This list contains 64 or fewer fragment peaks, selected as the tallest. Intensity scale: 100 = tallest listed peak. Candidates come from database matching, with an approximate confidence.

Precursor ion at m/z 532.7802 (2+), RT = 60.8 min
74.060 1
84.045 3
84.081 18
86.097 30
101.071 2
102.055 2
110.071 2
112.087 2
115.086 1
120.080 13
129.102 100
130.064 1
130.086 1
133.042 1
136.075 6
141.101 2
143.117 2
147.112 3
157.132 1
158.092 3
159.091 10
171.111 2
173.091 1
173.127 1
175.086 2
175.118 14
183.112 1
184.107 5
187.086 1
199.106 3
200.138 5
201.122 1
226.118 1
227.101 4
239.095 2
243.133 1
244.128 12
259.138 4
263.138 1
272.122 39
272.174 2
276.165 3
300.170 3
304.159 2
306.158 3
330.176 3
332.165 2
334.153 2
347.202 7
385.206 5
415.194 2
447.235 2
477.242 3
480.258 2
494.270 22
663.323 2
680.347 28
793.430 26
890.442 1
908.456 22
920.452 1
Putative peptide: [+57.0215]-VDLWFATR
How sure: very likely
Next best: none found
PTMs: carbamidomethylation on the N-terminus
Molecular formula: C50H73N13O13
Precursor mass error: +0.7 ppm
Cleavages seen: 7 of 7
From protein: Large ribosomal subunit protein uL6 alpha-beta domain-containing protein (PHATRDRAFT_19025, B7FUB2)
Location: 72-79
Annotation: a1+ (129.10) | b2+ (272.12) | L/I immonium (86.10) | y5+ (680.35) | y6+ (793.43) | y4+ (494.27) | y7+ (908.46) | y1+ (175.12) | F immonium (120.08) | a2+ (244.13) | W immonium (159.09) | y3+ (347.20) | b3+ (385.21) | y2-NH3+ (259.14) | y3-NH3+ (330.18) | y4-NH3+ (477.24) | y2+ (276.17) | y1-NH3+ (158.09) | internal-LW (300.17) | internal-WF-CO (306.16) | internal-DLW (415.19) | internal-WF (334.15) | y5-NH3+ (663.32) | y5-NH3++ (332.17) | internal-LWF (447.24) | R-NH3 immonium (112.09) | internal-LW-CO (272.17) | T immonium (74.06) | b7+ (890.44) | internal-AT (173.09)

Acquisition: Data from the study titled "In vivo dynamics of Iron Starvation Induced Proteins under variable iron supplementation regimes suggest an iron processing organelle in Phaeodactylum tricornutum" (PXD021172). Sample organism: Phaeodactylum tricornutum. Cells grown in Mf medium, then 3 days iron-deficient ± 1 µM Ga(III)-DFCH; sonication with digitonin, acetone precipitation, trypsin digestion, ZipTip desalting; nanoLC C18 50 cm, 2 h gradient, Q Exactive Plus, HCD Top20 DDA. Conditions of this sample: material: cells. The protein sample was treated with trypsin for digestion. Spectra from Q Exactive Plus.